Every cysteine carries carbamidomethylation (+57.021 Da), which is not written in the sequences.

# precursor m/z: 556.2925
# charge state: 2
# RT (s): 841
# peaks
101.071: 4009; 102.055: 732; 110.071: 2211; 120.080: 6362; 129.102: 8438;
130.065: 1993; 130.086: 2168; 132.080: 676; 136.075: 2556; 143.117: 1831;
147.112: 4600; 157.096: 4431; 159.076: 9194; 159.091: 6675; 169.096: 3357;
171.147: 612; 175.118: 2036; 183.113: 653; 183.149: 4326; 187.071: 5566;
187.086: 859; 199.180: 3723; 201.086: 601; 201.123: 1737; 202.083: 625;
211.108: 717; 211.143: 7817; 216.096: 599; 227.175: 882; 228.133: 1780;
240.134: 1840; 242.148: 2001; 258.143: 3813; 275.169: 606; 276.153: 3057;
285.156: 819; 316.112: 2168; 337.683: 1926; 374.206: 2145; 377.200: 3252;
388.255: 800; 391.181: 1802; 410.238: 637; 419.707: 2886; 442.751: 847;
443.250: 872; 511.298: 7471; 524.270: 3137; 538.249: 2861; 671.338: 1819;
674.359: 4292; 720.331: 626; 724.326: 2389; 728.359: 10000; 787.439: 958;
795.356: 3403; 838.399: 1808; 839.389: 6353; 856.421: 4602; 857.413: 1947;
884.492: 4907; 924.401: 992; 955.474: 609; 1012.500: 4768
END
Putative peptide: VGVQGFFTEK [0.99]
Molecular formula: C52H78N12O15; Calculated monoisotopic mass: 1110.5710 Da; Precursor error: -0.5 ppm; Matched intensity: 42%; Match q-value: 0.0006; Neutral mass: 1110.570 Da; Order not fixed by the main ion series: none
Fragment matches:
  101.071 imm(Q)
  102.055 imm(E)
  120.080 imm(F)
  129.102 a2
  130.086 y1-NH3
  147.112 y1
  157.096 b2
  258.143 y2-H2O
  276.153 y2
  285.156 internal-GVQ
  377.200 y3
  419.707 y7-H2O^2+
  524.270 y4
  671.338 y5
  728.359 y6
  838.399 y7-H2O
  839.389 y7-NH3
  856.421 y7
  955.474 y8
  1012.500 y9

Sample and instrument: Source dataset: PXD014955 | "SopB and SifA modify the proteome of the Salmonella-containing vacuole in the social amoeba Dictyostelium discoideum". Species in the dataset: Dictyostelium discoideum and Salmonella enterica subsp. enterica serovar Typhimurium str. 14028S. Experimental condition: fraction: gel slice 2. The enzyme used for digestion was trypsin. Spectra were recorded on Q Exactive using HCD fragmentation.